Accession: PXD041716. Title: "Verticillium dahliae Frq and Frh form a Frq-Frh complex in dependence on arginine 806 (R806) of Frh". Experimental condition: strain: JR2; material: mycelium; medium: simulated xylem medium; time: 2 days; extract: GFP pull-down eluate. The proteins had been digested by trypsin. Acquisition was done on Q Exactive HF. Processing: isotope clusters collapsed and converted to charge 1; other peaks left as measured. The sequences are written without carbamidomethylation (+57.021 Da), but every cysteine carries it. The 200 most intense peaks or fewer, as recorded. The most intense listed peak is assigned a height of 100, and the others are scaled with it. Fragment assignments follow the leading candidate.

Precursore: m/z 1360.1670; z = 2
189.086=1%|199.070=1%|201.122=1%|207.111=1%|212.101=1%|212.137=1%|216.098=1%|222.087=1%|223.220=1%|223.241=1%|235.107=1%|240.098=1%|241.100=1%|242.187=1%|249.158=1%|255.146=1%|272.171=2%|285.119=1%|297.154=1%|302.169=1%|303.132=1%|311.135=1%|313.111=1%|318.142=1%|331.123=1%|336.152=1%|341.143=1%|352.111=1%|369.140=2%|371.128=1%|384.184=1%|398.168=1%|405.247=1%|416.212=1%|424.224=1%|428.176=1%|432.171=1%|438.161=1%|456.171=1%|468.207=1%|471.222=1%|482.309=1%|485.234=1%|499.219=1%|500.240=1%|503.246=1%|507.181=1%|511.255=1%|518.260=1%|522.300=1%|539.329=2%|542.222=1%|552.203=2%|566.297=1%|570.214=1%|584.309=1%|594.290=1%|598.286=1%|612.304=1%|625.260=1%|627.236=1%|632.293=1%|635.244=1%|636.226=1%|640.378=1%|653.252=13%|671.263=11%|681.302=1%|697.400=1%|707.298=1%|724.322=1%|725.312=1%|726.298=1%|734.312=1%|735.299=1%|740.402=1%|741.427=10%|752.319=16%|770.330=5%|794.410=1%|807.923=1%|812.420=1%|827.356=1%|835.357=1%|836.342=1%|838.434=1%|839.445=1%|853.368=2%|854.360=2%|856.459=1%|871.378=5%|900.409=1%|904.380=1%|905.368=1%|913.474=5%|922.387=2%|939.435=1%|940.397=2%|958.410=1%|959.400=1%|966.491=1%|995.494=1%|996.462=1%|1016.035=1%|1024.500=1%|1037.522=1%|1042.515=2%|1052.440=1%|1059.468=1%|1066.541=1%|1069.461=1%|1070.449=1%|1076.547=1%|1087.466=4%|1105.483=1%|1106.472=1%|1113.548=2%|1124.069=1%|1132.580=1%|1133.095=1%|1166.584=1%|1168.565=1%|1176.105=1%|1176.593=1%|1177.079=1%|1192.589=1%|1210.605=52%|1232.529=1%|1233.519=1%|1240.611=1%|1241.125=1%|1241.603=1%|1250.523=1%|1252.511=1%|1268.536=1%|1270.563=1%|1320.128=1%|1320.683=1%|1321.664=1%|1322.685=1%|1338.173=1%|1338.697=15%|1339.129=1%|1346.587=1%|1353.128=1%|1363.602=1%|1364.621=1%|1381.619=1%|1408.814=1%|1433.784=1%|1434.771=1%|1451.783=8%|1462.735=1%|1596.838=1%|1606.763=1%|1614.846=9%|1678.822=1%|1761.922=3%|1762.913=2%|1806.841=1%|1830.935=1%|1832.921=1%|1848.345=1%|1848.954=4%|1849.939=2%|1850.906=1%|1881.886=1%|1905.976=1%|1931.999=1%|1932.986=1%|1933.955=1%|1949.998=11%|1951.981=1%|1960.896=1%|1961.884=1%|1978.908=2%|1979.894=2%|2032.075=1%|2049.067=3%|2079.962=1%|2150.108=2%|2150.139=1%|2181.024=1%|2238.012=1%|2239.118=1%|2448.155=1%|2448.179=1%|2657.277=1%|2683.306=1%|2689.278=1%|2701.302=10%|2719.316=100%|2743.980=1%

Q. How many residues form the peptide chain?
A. Length: 25 residues.

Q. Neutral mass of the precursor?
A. 2718.319 Da, calculated as (m/z − 1.00728) × 2.

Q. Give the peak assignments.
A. [(189.086, "internal TS"), (201.122, "internal TV"), (207.111, "internal SF-28"), (212.101, "a2"), (216.098, "internal NT"), (222.087, "b2-18"), (235.107, "internal SF"), (240.098, "b2"), (241.100, "b2 isotope"), (242.187, "internal LK"), (255.146, "y2-17"), (272.171, "y2"), (285.119, "internal SNT-18"), (302.169, "internal TVT"), (303.132, "internal SNT"), (318.142, "internal TSF-18"), (331.123, "internal ESN"), (336.152, "internal TSF"), (341.143, "a3"), (352.111, "b3-17"), (369.140, "b3"), (398.168, "internal SFY"), (405.247, "internal YLK"), (416.212, "internal NTVT"), (424.224, "internal FYL"), (428.176, "a4"), (432.171, "internal ESNT"), (438.161, "b4-18"), (456.171, "b4"), (482.309, "y4"), (499.219, "internal TSFY"), (511.255, "internal SFYL"), (522.300, "y5-17"), (539.329, "y5"), (542.222, "a5"), (552.203, "b5-18"), (570.214, "b5"), (640.378, "y6"), (653.252, "b6-18"), (671.263, "b6"), (741.427, "y7"), (752.319, "b7-18"), (770.330, "b7"), (807.923, "y15^2"), (838.434, "y8-18"), (853.368, "b8-18"), (854.360, "b8-17"), (871.378, "b8"), (913.474, "y9"), (940.397, "b9-18"), (958.410, "b9"), (966.491, "y18-18^2"), (1016.035, "y19-18^2"), (1024.500, "y10-18"), (1042.515, "y10"), (1087.466, "b10-18"), (1105.483, "b10"), (1113.548, "y11"), (1124.069, "y21-17^2"), (1132.580, "y21^2"), (1176.105, "y22^2"), (1192.589, "y12-18"), (1210.605, "y12"), (1240.611, "y23^2"), (1250.523, "b11-18"), (1268.536, "b11"), (1320.683, "y13-18"), (1321.664, "y13-17"), (1338.697, "y13"), (1381.619, "b12"), (1433.784, "y14-18"), (1451.783, "y14"), (1596.838, "y15-18"), (1606.763, "b14"), (1614.846, "y15"), (1761.922, "y16"), (1762.913, "y16 isotope"), (1806.841, "b16"), (1830.935, "y17-18"), (1848.954, "y17"), (1931.999, "y18-18"), (1932.986, "y18-18 isotope"), (1949.998, "y18"), (1960.896, "b18-18"), (1961.884, "b18-17"), (1978.908, "b18"), (2049.067, "y19"), (2079.962, "b19"), (2150.108, "y20"), (2238.012, "b21"), (2448.155, "b23"), (2719.316, "parent")]

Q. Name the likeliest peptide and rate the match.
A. [Gln->pyro-Glu]-QQESNTVTSFYLKPAEGDTTGPLPR
Match confidence: high
Close rivals: none in contention

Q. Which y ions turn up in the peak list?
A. y2, y4, y5, y6, y7, y9, y10, y11, y12, y13, y14, y15, y16, y17, y18, y19, y20, y21, y22 and y23.